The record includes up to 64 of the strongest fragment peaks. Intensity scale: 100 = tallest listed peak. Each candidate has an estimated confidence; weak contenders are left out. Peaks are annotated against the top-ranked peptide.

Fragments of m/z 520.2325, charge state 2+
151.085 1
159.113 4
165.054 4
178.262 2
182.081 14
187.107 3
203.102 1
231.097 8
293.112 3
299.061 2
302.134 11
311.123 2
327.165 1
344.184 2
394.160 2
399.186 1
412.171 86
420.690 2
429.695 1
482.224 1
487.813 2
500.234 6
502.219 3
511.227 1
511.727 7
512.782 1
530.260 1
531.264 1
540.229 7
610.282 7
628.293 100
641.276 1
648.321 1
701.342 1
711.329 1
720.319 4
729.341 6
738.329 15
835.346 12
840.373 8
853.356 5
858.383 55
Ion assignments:
- a(2), 159.113
- y(1), 182.081
- b(2), 187.107
- int TE-CO, 203.102
- int TE, 231.097
- y(2)-H2O, 293.112
- b(3), 302.134
- y(2), 311.123
- int PTQ, 327.165
- y(3)-H2O, 394.160
- b(4), 399.186
- y(3), 412.171
- b(5)-H2O, 482.224
- b(5), 500.234
- precursor-H2O²⁺, 511.227
- y(4), 540.229
- b(6)-H2O, 610.282
- b(6), 628.293
- y(5), 641.276
- a(7), 701.342
- b(7)-H2O, 711.329
- y(6)-H2O, 720.319
- b(7), 729.341
- y(6), 738.329
- y(7)-H2O, 835.346
- b(8)-H2O, 840.373
- y(7), 853.356
- b(8), 858.383
Best candidate: SVDPTQTEY (99%)
Formula: C44H66N10O19 | Bonds covered: 7 of 8 | Source protein: Cold shock domain-containing protein E1 (CSDE1, O75534) | Precursor neutral mass: 1038.450 Da | Residues the ladder does not order: S1-V2

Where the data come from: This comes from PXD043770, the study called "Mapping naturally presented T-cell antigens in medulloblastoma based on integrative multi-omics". In terms of species, the sample is from Homo sapiens. Sample details: material: brain tumor tissue; clinical group: medulloblastoma; extract: HLA class I immunoprecipitation (W6/32). No protease digestion was performed before the peptides were measured. Recorded with CID fragmentation (instrument: Orbitrap Fusion Lumos).